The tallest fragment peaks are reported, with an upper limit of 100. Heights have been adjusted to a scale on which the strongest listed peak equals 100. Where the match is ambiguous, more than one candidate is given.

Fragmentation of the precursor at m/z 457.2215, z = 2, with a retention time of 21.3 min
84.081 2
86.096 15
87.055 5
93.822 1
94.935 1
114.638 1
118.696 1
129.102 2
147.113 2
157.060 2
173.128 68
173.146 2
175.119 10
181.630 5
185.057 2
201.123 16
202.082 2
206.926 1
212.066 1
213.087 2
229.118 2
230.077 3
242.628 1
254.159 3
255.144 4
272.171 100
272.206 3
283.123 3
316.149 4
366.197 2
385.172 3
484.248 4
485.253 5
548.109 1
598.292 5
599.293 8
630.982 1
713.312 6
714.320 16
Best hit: SLDNPDPR
Match probability: 98%
Alternatives: none close
Molecular formula: C37H60N12O15
Monoisotopic mass: 912.4301 Da
Cleavages seen: 5 of 7
Peaks accounted for:
86.096  immonium L/I
87.055  immonium N
173.128  a2
175.119  y1
201.123  b2
202.082  internal DN-CO
213.087  internal PD
229.118  internal LD
230.077  internal DN
242.628  y4++
254.159  y2-H2O
255.144  y2-NH3
272.171  y2
316.149  b3
484.248  y4
598.292  y5
713.312  y6

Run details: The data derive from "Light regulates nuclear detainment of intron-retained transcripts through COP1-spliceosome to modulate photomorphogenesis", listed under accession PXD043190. The sample derives from Arabidopsis thaliana. Immunoprecipitation of tagged DCS proteins, on-bead Lys-C/trypsin digestion, StageTip cleanup; Easy-nLC 1200 with a 35 cm C18 column, 75 min gradient; Orbitrap Eclipse DDA with HCD fragmentation and ion-trap MS2. Sample details: genotype: DCS2 overexpression (YFP tag); treatment: immunoprecipitation bait DCS2 (YFP tag). The digest was prepared with trypsin. The data were collected using HCD fragmentation.